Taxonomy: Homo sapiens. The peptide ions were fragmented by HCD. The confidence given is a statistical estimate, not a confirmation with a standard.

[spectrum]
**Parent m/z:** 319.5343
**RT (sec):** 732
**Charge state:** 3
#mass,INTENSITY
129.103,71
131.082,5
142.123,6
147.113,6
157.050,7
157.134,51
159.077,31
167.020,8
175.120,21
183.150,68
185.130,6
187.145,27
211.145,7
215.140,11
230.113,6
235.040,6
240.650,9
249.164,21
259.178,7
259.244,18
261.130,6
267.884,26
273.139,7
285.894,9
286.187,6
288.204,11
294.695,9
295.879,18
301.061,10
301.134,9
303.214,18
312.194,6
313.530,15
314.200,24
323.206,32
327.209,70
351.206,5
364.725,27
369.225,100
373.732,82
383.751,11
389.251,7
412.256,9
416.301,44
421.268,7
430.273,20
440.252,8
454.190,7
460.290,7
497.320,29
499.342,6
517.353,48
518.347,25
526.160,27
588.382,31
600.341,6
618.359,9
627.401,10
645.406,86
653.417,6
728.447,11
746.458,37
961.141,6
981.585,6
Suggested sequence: PLTGATLRK
P(correct): 99%
Calculated mass: 955.5815 Da
Explained intensity: 58%
Observed mass: 955.581 Da
Fragment assignments:
y6	645.406
y7++	373.732
y1-H2O	129.103
a2	183.150
y4	517.353
y3	416.301
y7	746.458
y6++	323.206
y5	588.382
int. TG	159.077
y7-H2O++	364.725
int. LT-CO	187.145
y6-H2O++	314.200
y8++	430.273
y2	303.214
precursor-H2O+++	313.530
int. LT	215.140
y7-H2O	728.447
y6-H2O	627.401
a5	412.256
y5++	294.695
b5	440.252
b2	211.145
y4++	259.178
y8-H2O++	421.268
y4-H2O	499.342
b3	312.194
y1	147.113
int. TGA	230.113
y2-NH3	286.187
b4-H2O	351.206
int. TG-CO	131.082